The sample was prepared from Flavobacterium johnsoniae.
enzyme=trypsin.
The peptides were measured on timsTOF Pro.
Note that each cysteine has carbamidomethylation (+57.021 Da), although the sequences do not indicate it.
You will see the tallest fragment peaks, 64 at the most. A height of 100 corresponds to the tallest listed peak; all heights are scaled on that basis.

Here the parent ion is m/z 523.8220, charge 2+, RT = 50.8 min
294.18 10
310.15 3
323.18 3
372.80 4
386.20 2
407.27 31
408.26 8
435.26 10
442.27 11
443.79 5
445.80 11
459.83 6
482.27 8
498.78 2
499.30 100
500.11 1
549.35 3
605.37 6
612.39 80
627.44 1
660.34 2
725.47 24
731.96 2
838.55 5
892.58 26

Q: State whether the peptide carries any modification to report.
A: Yes, specifically cyclisation to pyroglutamate on the N-terminus.

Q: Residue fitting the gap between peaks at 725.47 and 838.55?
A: The gap amounts to 113.08; the matching residue is leucine or isoleucine (L/I) at residue mass 113.08.

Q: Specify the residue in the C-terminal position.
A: It is arginine (R).

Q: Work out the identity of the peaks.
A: 442.27 is y4, 499.30 is y5, 612.39 is y6, 725.47 is y7, 838.55 is y8, 435.26 is b4, 605.37 is b6, 482.27 is y5-NH3, 294.18 is a3, 407.27 is a4

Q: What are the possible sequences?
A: [Gln->pyro-Glu]-QPIIIGPLGR 99%

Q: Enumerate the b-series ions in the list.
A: b4 and b6.

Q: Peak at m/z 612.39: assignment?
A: What appears at m/z 612.39 is y6, namely the last 6 residues (IGPLGR), charge 1+.

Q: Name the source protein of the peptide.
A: CarboxypepD_reg-like domain-containing protein (SAMN05444388_101465, A0A1M5GLI3), residues 682 to 691; it is shared, with other genes numbering 1.